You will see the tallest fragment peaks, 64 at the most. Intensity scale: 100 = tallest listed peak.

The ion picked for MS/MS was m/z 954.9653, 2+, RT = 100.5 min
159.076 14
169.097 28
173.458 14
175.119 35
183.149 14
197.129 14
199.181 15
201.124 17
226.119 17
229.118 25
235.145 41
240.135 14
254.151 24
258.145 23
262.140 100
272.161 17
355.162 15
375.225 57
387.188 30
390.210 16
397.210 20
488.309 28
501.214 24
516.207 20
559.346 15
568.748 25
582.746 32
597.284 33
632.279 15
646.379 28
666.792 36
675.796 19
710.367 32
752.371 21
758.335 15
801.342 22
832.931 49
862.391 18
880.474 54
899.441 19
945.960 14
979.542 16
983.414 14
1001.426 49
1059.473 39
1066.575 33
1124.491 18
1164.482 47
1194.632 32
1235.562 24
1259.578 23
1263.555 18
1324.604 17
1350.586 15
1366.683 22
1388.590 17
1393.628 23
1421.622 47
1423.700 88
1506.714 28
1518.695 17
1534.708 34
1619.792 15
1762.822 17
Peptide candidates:
  EN(+0.98)DRIENEYVSALLDK (90%)
Modified residues: deamidation on N2
Molecular formula: C81H129N21O32
Precursor mass error: +2.5 ppm
Intensity explained: 52%
Bonds covered: 11 of 15
Source protein: Trigger factor (tig, Q8R5Z2)
Residues: 277-292
Organism: Fusobacterium nucleatum
Stretches of unproven order: E1-N2, D3-R4, I5-E6, N7-E8
Assignments:
159.076 14 internal SA
169.097 28 unknown
173.458 14 unknown
175.119 35 unknown
183.149 14 unknown
197.129 14 unknown
199.181 15 unknown
201.124 17 internal LD-CO
226.119 17 unknown
229.118 25 internal LD
235.145 41 unknown
240.135 14 internal VSA-H2O
254.151 24 internal SAL-H2O
258.145 23 internal VSA
262.140 100 y2+
272.161 17 internal SAL
355.162 15 unknown
375.225 57 y3+
387.188 30 unknown
390.210 16 unknown
397.210 20 unknown
488.309 28 y4+
501.214 24 b8++
516.207 20 b4+
559.346 15 y5+
568.748 25 unknown
582.746 32 b9++
597.284 33 unknown
632.279 15 b10++
646.379 28 y6+
666.792 36 b11-H2O++
675.796 19 b11++
710.367 32 unknown
752.371 21 unknown
758.335 15 b6+
801.342 22 unknown
832.931 49 y14++
862.391 18 unknown
880.474 54 unknown
899.441 19 unknown
945.960 14 parent-H2O++
979.542 16 unknown
983.414 14 b8-H2O+
1001.426 49 b8+
1059.473 39 unknown
1066.575 33 unknown
1124.491 18 unknown
1164.482 47 b9+
1194.632 32 unknown
1235.562 24 a10+
1259.578 23 unknown
1263.555 18 b10+
1324.604 17 unknown
1350.586 15 b11+
1366.683 22 unknown
1388.590 17 unknown
1393.628 23 a12+
1421.622 47 b12+
1423.700 88 unknown
1506.714 28 a13+
1518.695 17 unknown
1534.708 34 b13+
1619.792 15 unknown
1762.822 17 b15+

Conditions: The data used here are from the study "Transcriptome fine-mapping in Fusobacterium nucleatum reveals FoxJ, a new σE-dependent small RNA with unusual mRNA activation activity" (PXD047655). The sample analysed here came from Fusobacterium nucleatum subsp. nucleatum ATCC 23726. Experimental condition: strain: ATCC 23726; material: cells; genome: NZ_CP028109.1. The peptides come from proteins digested with trypsin. The instrument was Orbitrap Fusion, and the fragmentation method was HCD.